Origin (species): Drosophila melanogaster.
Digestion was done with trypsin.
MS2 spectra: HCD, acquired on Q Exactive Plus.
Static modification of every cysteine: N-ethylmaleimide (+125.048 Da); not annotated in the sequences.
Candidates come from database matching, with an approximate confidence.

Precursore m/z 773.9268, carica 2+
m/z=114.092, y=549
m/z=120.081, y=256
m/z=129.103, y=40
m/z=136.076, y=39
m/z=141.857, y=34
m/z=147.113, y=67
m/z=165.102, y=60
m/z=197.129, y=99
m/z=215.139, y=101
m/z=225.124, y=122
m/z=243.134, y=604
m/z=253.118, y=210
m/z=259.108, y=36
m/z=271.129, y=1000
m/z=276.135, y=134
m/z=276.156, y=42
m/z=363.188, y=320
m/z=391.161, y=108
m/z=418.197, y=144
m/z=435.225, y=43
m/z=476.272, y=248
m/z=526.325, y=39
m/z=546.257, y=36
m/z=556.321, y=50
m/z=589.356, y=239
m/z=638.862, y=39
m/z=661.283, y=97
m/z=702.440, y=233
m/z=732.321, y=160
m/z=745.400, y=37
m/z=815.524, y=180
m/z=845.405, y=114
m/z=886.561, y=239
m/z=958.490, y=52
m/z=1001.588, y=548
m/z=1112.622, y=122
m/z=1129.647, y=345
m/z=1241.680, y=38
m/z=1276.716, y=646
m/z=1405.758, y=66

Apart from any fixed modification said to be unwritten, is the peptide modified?
Yes, it bears acetylation on the N-terminus.

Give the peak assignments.
| m/z | ion |
|---|---|
| 147.11 | y1 +K |
| 276.16 | y2 +E |
| 363.19 | y3 +S |
| 476.27 | y4 +L |
| 589.36 | y5 +L |
| 702.44 | y6 +L |
| 815.52 | y7 +L |
| 886.56 | y8 +A |
| 1001.59 | y9 +D |
| 1129.65 | y10 +Q |
| 1276.72 | y11 +F |
| 638.86 | y11^2 |
| 1405.76 | y12 +E |
| 271.13 | b2 +(+42.01)-VE |
| 418.20 | b3 +F |
| 546.26 | b4 +Q |
| 661.28 | b5 +D |
| 732.32 | b6 +A |
| 845.41 | b7 +L |
| 958.49 | b8 +L |
| 129.10 | y1-H2O |
| 1112.62 | y10-NH3 |
| 556.32 | y10-H2O^2 |
| 253.12 | b2-H2O |
| 114.09 | a1 |
| 243.13 | a2 |
| 276.14 | FQ internal |
| 391.16 | FQD internal |
| 120.08 | F immonium |

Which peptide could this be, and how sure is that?
(+42.01)-VEFQDALLLLSEK
Confidence in the match: strong, 85%
Close rivals: none close

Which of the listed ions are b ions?
b2, b3, b4, b5, b6, b7 and b8.

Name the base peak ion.
m/z: 271.129 | Ion: b2 | Description: the first 2 residues (VE), charge 1+

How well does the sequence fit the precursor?
The calculated m/z equals 773.9218; accordingly, the error equals +6.5 ppm.

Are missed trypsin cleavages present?
The peptide contains none.